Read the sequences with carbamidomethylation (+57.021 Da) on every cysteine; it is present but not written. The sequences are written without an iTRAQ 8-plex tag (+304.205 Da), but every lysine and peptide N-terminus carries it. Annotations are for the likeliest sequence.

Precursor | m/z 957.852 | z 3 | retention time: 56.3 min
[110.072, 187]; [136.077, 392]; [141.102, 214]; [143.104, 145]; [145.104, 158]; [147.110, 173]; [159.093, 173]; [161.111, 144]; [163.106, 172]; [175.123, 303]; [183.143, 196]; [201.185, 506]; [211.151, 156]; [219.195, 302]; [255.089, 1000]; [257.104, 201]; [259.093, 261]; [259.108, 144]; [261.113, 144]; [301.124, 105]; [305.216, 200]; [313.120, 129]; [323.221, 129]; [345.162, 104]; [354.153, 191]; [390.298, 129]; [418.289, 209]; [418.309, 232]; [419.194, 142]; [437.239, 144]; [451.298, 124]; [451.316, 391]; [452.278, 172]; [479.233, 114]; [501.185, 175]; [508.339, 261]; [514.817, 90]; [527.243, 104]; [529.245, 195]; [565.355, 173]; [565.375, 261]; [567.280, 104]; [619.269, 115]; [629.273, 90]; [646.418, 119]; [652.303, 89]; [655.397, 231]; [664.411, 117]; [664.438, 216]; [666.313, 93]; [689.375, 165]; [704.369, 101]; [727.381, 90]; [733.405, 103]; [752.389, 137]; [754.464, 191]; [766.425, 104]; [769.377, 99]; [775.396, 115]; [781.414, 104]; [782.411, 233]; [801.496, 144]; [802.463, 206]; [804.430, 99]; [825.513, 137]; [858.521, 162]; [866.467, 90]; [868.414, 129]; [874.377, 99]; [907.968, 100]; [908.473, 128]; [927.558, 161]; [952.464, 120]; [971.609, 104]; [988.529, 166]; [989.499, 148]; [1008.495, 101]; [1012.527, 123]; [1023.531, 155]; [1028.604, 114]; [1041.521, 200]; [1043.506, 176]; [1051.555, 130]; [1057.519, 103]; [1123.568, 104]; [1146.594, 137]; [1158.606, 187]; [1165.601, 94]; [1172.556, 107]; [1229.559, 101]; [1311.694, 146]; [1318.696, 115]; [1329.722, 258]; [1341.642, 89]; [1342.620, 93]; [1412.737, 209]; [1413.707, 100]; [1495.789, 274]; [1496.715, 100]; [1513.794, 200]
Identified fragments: 451.316 = y1, 508.339 = y2, 655.397 = y3, 754.464 = y4, 825.513 = y5, 418.289 = b1, 565.375 = b2, 664.438 = b3, 801.496 = b4, 858.521 = b5, 971.609 = b6, 1028.604 = b7, 514.817 = b7²⁺, 1329.722 = b9, 766.425 = b11²⁺, 866.467 = b13²⁺, 646.418 = b3-H2O, 1311.694 = b9-H2O, 1412.737 = b10-H2O, 1513.794 = b11-H2O, 907.968 = b14-H2O²⁺, 390.298 = a1, 110.072 = imm. H, 159.093 = imm. W, 305.216 = intact tag, 908.473 = b14-H2O²⁺ iso1
Best candidate: IFVHGLGWDTTAETLTAVFGK
Match confidence: 0.99
Calculated mass: 2870.5792 Da
Cleavages seen: 15 of 20
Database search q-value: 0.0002
From protein: RRM domain-containing protein (Ahy_A07g031546, A0A445C4D6)
Protein positions: 178-198
Protein's organism: Arachis hypogaea

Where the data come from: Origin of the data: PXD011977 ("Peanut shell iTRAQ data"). Sample origin: Arachis hypogaea. Experimental condition: run type: fraction series; material: shell; extract: high-pH reversed-phase peptide fraction; itraq channels: mixed treatment conditions. enzyme=trypsin. Acquisition instrument: TripleTOF 5600.